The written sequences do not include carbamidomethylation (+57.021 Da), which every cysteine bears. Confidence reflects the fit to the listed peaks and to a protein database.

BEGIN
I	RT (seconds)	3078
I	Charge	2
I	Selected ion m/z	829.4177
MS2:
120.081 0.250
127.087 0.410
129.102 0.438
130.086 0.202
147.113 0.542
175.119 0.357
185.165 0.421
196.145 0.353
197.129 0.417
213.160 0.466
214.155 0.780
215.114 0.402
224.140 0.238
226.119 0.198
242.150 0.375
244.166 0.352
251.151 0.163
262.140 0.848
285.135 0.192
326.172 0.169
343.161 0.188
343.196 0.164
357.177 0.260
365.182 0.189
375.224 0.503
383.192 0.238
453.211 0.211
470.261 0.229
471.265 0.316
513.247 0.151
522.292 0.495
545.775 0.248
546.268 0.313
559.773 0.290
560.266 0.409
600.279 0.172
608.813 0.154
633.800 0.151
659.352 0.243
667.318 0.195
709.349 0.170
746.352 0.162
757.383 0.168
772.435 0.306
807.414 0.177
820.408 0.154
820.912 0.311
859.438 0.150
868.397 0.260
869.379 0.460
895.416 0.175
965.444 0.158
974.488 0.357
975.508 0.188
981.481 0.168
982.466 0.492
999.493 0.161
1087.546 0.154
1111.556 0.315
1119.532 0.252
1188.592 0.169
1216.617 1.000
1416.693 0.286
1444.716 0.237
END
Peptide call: QLTGFHSDLHFLDK, almost certain
PTMs: none
Molecular formula: C76H112N20O22
Precursor mass error: -3.1 ppm
Share of listed intensity explained: 56%
Source protein: Formin-like protein 1 (FMNL1, O95466)
Organism: Homo sapiens
Observed mass: 1656.821 Da
Residues whose order the peaks leave open: Q1-L2, G4-F5, S7-D8
Peak identities: 147.113 y1; 262.140 y2; 375.224 y3; 522.292 y4; 659.352 y5; 772.435 y6; 974.488 y8; 1111.556 y9; 1416.693 y12; 242.150 b2; 343.196 b3; 999.493 b9; 129.102 y1-H2O; 130.086 y1-NH3; 224.140 b2-H2O; 326.172 b3-NH3; 383.192 b4-NH3; 667.318 b6-NH3; 868.397 b8-H2O; 869.379 b8-NH3; 981.481 b9-H2O; 982.466 b9-NH3; 1119.532 b10-NH3; 559.773 b10-H2O^2; 560.266 b10-NH3^2; 633.800 b11-NH3^2; 214.155 a2; 820.408 p-H2O^2; 820.912 p-NH3^2; 251.151 int. LH; 285.135 int. FH; 453.211 int. HSDL; 513.247 int. DLHF; 120.081 F immonium

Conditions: Sampled organism(s): Homo sapiens. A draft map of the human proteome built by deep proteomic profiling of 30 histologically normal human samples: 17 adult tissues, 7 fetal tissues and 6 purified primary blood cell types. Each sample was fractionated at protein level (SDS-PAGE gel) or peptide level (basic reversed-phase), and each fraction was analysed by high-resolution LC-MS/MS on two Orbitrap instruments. Conditions of this sample: clinical group: histologically normal; time: adult; material: CD4+ T cells; extract: basic reversed-phase peptide fractionation; method: basic reversed-phase fractionation, LTQ Orbitrap Elite; fraction: 22. The fragments were produced by HCD.